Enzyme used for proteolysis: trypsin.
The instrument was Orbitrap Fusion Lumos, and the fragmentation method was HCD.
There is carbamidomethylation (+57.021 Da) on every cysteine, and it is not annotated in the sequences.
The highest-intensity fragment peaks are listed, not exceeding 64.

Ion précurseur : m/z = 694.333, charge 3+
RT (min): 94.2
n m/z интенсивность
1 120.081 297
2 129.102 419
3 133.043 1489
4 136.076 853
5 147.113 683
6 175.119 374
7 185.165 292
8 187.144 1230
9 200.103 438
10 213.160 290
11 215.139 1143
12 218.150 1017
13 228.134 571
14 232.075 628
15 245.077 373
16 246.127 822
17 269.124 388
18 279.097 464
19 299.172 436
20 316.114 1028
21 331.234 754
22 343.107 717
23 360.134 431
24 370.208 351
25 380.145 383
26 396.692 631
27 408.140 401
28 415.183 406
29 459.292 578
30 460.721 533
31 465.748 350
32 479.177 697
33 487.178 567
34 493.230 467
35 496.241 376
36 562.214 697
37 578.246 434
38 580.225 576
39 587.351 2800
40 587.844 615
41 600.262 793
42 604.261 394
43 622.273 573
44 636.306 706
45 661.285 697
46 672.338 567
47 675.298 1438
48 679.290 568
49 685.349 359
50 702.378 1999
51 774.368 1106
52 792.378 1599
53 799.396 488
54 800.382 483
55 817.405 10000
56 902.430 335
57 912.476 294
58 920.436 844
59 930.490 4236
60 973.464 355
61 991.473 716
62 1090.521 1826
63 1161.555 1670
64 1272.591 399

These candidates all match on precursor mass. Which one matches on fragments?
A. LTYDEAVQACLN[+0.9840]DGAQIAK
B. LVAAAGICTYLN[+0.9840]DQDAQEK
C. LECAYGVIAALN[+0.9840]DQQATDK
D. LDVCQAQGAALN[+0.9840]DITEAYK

Candidate A: LTYDEAVQACLN[+0.9840]DGAQIAK. Series b and y, matched ions: 17 for A, 2 for B, 1 for C and 1 for D.

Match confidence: firm, 99%
Fragment annotation:
147.113,y1
218.150,y2
331.234,y3
459.292,y4
587.351,y6
702.378,y7
817.405,y8
930.490,y9
465.748,y9 2+
1090.521,y10
1161.555,y11
215.139,b2
493.230,b4
622.273,b5
792.378,b7
920.436,b8
991.473,b9
129.102,y1-H2O
685.349,y7-NH3
799.396,y8-H2O
800.382,y8-NH3
912.476,y9-H2O
1272.591,y12-NH3
636.306,y12-H2O 2+
604.261,b5-H2O
675.298,b6-H2O
774.368,b7-H2O
902.430,b8-H2O
973.464,b9-H2O
187.144,a2
200.103,internal QA
228.134,internal VQ
232.075,internal AC
245.077,internal DE
279.097,internal YD
299.172,internal AVQ
316.114,internal DEA
360.134,internal QAC
370.208,internal AVQA
380.145,internal TYD
408.140,internal YDE
415.183,internal DEAV
479.177,internal YDEA
133.043,imm. C(cam)
136.076,imm. Y